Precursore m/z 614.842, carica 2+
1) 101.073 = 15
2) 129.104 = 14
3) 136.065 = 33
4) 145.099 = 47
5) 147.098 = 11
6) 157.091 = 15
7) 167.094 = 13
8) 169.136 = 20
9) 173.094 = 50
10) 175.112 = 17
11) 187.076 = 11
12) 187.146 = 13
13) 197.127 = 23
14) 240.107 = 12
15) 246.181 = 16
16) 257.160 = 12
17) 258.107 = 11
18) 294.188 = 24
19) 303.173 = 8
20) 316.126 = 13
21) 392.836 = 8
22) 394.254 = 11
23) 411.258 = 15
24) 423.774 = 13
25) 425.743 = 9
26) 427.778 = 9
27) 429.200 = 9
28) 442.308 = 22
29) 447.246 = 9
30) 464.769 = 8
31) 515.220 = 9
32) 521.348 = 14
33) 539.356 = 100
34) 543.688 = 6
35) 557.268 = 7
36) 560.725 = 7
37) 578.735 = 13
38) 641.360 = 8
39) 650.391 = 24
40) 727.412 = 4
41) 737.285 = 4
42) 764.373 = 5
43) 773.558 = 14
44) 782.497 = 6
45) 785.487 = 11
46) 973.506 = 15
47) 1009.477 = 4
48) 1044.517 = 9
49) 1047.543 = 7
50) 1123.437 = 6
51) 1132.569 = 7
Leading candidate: TASSTIEPPVVK - 90%
Modified residues: none; Calculated monoisotopic mass: 1227.6711 Da; Share of listed intensity explained: 35%; Cleavages seen: 4 of 11; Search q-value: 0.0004
Peaks accounted for: 246.181 y2 | 442.308 y4 | 539.356 y5 | 173.094 b2 | 129.104 y1-H2O | 650.391 y6-H2O | 145.099 a2

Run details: Organism of origin: Corynebacterium glutamicum ATCC 13032. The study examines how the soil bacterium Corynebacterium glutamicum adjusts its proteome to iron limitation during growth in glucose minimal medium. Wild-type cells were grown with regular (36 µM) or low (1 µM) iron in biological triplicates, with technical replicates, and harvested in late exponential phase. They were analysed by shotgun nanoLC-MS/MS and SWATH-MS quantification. Sample conditions: strain: ATCC 13032; genotype: wild type; material: cells; medium: glucose minimal medium; time: late exponential phase; treatment: regular iron; dose: 36 µM iron. The protein sample was treated with trypsin for digestion. Run on TripleTOF 6600.